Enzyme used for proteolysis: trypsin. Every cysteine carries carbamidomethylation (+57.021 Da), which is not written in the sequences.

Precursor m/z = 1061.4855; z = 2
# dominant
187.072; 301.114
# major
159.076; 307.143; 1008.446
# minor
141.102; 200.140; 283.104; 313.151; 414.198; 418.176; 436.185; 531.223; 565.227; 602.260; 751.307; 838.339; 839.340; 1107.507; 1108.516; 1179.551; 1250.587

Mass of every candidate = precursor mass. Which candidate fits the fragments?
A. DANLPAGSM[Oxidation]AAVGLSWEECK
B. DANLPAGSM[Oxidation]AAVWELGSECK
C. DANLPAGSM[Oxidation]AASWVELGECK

DANLPAGSM[Oxidation]AAVGLSWEECK (A). Number of matched b and y ions: 10 for A, 7 for B and 6 for C.

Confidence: secure, 99%
Fragment matches:
mz,ion
301.114,b3
187.072,b2
1008.446,y8
307.143,y2
159.076,a2
418.176,y3-18
751.307,y5
436.185,y3
839.340,y6 13C
838.339,y6
531.223,int. PAGSM[Oxidation]A
565.227,y4
283.104,b3-18
1108.516,y9 13C
1107.507,y9
414.198,b4
313.151,int. PAGS